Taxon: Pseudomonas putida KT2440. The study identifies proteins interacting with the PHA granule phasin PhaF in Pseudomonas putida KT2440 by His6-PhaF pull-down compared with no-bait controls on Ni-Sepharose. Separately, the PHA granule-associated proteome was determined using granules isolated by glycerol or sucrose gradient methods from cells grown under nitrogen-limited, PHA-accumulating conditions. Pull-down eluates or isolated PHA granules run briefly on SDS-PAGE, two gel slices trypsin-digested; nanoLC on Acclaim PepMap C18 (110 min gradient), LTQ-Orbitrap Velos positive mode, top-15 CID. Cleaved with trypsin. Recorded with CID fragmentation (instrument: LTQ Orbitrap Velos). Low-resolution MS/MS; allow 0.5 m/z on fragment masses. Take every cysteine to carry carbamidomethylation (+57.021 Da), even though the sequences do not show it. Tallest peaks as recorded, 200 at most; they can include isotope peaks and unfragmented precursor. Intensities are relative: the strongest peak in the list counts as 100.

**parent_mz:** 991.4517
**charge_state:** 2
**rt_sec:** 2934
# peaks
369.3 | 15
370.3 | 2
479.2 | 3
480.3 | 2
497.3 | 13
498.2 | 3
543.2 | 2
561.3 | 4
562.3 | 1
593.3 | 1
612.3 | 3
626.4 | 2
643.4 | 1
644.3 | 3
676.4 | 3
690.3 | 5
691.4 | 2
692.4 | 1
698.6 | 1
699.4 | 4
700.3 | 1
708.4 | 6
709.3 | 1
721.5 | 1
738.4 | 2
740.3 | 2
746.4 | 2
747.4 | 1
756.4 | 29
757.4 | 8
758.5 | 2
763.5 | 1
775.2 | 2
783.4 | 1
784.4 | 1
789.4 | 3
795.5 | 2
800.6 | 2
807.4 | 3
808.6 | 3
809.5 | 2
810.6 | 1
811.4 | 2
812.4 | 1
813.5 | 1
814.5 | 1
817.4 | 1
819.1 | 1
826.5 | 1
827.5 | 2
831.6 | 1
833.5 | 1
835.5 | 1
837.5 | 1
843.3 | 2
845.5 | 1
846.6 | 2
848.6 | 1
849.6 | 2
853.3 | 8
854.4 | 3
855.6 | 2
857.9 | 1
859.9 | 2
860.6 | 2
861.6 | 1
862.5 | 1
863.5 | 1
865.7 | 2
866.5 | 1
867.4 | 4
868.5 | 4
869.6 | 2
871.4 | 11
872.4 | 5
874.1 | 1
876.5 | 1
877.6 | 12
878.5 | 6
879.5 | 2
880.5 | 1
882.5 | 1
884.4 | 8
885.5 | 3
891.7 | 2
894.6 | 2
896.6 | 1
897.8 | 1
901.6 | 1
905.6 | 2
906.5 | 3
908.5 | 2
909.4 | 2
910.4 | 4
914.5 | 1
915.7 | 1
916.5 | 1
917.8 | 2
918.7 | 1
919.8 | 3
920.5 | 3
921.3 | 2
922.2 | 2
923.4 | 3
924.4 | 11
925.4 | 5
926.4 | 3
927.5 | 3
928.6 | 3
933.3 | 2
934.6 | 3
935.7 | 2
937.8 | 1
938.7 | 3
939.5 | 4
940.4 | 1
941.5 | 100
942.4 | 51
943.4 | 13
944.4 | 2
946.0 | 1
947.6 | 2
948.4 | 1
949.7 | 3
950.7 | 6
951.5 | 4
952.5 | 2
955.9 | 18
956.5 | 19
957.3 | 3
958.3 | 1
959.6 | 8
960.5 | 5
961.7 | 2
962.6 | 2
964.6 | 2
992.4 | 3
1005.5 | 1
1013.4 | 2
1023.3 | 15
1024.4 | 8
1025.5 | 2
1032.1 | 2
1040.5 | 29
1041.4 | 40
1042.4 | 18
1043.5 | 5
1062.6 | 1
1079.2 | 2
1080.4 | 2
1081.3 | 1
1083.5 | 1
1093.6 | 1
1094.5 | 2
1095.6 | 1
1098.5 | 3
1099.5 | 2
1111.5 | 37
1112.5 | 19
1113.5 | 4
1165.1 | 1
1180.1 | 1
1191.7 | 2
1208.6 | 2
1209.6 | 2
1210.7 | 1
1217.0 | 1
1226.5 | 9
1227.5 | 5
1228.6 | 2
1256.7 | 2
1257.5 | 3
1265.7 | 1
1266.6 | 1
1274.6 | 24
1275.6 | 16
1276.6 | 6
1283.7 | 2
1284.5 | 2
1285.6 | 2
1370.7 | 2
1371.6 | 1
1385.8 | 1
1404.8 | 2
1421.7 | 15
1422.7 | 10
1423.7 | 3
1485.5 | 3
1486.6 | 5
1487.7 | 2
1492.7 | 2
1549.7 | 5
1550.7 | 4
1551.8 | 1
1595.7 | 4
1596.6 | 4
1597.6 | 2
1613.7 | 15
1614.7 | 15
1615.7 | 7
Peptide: DLGM[Oxidation]GAFYAVGQGSDQPPR
Confidence: firm
Formula: C85H128N24O29S; Precursor mass error: -5.6 ppm; Share of listed intensity explained: 59%; Cleavages seen: 14 of 18; Species: Pseudomonas putida; Observed mass: 1980.889 Da
Assigned peaks:
- y3, 369.3
- y4, 497.3
- y5, 612.3
- y6, 699.4
- y7, 756.4
- y8, 884.4
- y9, 941.5
- y10, 1040.5
- y11, 1111.5
- y12, 1274.6
- y13, 1421.7
- y14, 1492.7
- y15, 1549.7
- y17++, 877.6
- b6, 561.3
- b7, 708.4
- b8, 871.4
- b10, 1041.4
- b11, 1098.5
- b12, 1226.5
- b13, 1283.7
- b14, 1370.7
- b15, 1485.5
- b16, 1613.7
- y8-NH3, 867.4
- y9-H2O, 923.4
- y11-NH3, 1094.5
- b6-H2O, 543.2
- b7-H2O, 690.3
- b8-H2O, 853.3
- b11-H2O, 1080.4
- b16-H2O, 1595.7
- a8, 843.3
- b9-H2O or y9-NH3, 924.4
- b10-H2O or y10-NH3, 1023.3
- y3 iso1, 370.3
- y4 iso1, 498.2
- b6 iso1, 562.3
- b7-H2O iso1, 691.4
- y6 iso1, 700.3
- b7 iso1, 709.3
- y7 iso1, 757.4
- b8-H2O iso1, 854.4
- b8 iso1, 872.4
- y8 iso1, 885.5
- b10 iso1, 1042.4
- b11-H2O iso1, 1081.3
- y11-NH3 iso1, 1095.6
- b11 iso1, 1099.5
- y11 iso1, 1112.5
- b12 iso1, 1227.5
- y12 iso1, 1275.6
- b13 iso1, 1284.5
- b14 iso1, 1371.6
- y13 iso1, 1422.7
- y15 iso1, 1550.7
- b16 iso1, 1614.7